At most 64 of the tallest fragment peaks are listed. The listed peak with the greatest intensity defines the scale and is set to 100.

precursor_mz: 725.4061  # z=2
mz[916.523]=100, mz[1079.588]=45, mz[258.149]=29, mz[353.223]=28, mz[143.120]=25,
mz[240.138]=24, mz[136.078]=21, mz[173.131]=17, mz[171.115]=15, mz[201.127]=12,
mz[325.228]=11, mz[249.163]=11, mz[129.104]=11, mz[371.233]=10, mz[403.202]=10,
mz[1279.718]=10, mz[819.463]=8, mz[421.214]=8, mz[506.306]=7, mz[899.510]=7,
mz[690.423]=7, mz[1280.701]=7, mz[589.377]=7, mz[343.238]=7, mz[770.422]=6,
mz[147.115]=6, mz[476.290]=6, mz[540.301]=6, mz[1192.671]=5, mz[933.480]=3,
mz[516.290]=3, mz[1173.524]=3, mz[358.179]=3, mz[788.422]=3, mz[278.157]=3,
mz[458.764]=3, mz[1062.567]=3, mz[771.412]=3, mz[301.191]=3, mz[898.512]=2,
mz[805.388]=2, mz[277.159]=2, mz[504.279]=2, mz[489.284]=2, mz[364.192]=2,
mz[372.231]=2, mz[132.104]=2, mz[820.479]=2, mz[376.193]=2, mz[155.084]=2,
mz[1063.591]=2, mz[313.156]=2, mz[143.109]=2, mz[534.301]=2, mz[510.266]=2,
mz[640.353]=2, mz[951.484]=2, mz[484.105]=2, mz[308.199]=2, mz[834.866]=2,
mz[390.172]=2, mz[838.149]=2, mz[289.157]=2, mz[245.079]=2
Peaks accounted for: 916.523 y8; 1079.588 y9; 258.149 b3; 353.223 b4-H2O; 143.120 a2; 240.138 b3-H2O; 136.078 Y immonium; 173.131 internal-IS-CO; 171.115 b2; 201.127 internal-IS; 249.163 internal-IY-CO; 129.104 y1-H2O; 371.233 b4; 1279.718 y11; 819.463 y7; 506.306 a5; 690.423 y6; 589.377 y5; 343.238 a4; 147.115 y1; 476.290 y4; 540.301 y9++; 1192.671 y10; 516.290 b5-H2O; 458.764 y8++; 1062.567 y9-NH3; 898.512 y8-H2O; 277.159 internal-IY; 364.192 internal-SIY; 372.231 y3-NH3; 534.301 b5; 640.353 y11++; 390.172 internal-YPE
Peptide matches:
#1 GISIYPETLSNKK (prob. 99%)
Modifications: none; Chemical formula: C65H108N16O21; Calculated mass: 1448.7875 Da; Cleavages seen: 9 of 12; Protein: Synaptotagmin-11 (SYT11, Q9BT88); Location: 61-73; Measured neutral mass: 1448.798 Da; Stretches of unproven order: G1-I2, S10-K12

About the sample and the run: This sample is of Homo sapiens origin. Cleavage enzyme: trypsin. Fragmentation technique: HCD.